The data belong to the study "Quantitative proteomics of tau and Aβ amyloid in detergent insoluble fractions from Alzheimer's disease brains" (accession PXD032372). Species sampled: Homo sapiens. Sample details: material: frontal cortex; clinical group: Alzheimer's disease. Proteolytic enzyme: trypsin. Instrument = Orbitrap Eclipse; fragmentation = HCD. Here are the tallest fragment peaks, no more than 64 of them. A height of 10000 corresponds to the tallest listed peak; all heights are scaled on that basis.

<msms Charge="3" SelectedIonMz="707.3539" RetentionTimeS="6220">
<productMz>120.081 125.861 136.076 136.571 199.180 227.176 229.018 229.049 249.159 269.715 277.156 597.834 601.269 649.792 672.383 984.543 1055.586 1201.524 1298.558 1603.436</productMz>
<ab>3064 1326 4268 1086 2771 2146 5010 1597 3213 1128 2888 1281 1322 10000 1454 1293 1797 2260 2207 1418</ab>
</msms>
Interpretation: YILLVGYPPFWDEDQHK
Estimated probability: 0.60
Other contenders: none
Precursor neutral mass: 2119.040 Da
Interpreted peaks: 1201.524 is y9; 601.269 is y9++; 1298.558 is y10; 649.792 is y10++; 277.156 is b2; 249.159 is a2; 199.180 is internal IL-CO; 227.176 is internal IL; 120.081 is immonium F; 136.076 is immonium Y